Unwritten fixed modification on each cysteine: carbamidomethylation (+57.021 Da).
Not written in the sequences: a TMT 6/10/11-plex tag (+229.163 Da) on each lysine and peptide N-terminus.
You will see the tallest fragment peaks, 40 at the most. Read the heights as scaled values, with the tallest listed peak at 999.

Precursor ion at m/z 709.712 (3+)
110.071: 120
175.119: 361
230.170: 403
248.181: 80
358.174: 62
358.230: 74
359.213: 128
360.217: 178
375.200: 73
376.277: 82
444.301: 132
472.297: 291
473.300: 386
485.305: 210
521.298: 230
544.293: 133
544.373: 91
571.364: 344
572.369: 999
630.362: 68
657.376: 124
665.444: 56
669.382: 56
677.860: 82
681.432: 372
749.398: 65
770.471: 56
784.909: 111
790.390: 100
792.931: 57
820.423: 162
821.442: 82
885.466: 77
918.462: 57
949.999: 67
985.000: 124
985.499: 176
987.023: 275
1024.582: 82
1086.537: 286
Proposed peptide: QGELIRDPAQCAAIAER
Confidence: 99%
Modifications: only the fixed ones; Formula: C86[13C]4H152N27[15N]O29S; Matched intensity: 37%; Bond coverage: 12 of 16; Protein's organism: Rattus norvegicus; Order taken from the database: G2-E3, R6-D7, P8-A9, A15-E16
Matched peaks:
- y1, 175.119
- y3, 375.200
- y6, 630.362
- y7, 790.390
- y8, 918.462
- y10, 1086.537
- y16 2+, 885.466
- b1, 358.230
- b3, 544.293
- b4, 657.376
- b5, 770.471
- b7 2+, 521.298
- b10 2+, 669.382
- b11 2+, 749.398
- b12 2+, 784.909
- b13 2+, 820.423
- y3-NH3, 358.174
- b7-NH3, 1024.582
- intact tag, 230.170

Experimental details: Species of origin: Rattus norvegicus. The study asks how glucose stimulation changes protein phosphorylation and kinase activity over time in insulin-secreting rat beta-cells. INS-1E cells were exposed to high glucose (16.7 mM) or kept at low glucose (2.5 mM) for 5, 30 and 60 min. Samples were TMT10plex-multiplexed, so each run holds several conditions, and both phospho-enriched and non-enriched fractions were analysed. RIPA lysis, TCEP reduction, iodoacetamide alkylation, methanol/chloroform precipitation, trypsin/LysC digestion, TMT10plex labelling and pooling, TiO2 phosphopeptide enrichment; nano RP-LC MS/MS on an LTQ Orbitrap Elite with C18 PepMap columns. Sample details: strain: INS-1E; material: cell lysate; medium: Krebs-Ringer bicarbonate HEPES buffer; multiplexed conditions: high glucose 16.7 mM and low glucose 2.5 mM at 5, 30 and 60 min. enzyme=trypsin. The instrument was LTQ Orbitrap Elite.